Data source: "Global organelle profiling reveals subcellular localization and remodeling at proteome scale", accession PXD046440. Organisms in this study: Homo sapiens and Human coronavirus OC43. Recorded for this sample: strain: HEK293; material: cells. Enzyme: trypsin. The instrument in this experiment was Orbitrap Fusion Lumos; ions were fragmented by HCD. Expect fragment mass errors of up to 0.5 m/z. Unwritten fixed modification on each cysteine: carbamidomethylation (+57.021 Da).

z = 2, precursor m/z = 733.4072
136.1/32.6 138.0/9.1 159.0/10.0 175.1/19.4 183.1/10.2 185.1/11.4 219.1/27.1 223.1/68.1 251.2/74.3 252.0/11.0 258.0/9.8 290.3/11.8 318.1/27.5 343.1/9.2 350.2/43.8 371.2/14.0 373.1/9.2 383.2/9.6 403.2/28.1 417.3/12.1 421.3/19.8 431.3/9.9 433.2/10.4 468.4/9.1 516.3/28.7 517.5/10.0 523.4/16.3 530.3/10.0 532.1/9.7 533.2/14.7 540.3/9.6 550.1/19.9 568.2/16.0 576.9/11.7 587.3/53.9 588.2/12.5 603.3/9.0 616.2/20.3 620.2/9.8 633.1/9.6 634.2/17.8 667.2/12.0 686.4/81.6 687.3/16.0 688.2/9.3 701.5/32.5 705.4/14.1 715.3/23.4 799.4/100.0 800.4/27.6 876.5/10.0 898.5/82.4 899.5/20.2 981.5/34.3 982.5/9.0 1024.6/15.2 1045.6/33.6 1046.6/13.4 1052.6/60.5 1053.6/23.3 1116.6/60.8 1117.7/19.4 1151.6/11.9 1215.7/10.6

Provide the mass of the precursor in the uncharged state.
1464.800 Da [(m/z − 1.00728) × 2].

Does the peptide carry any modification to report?
Yes, it bears oxidation on M5.

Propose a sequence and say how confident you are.
SYVAM[Oxidation]VIVALIDR - 0.99

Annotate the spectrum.
- immonium Y, 136.1
- y1, 175.1
- a2, 223.1
- b2, 251.2
- y2, 290.3
- b3, 350.2
- y3, 403.2
- b4, 421.3
- y4, 516.3
- y4 13C, 517.5
- y9²⁺, 523.4
- a5, 540.3
- b5-H2O, 550.1
- b5, 568.2
- y5, 587.3
- y5 13C, 588.2
- b6, 667.2
- y6, 686.4
- y6 13C, 687.3
- y7, 799.4
- y7 13C, 800.4
- y8, 898.5
- y8 13C, 899.5
- y9, 1045.6
- y9 13C, 1046.6
- y10, 1116.6
- y10 13C, 1117.7
- y11, 1215.7

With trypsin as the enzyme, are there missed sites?
None present.

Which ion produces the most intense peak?
The annotation at m/z 799.4 is y7, which stands for the last 7 residues (IVALIDR), charge 1+.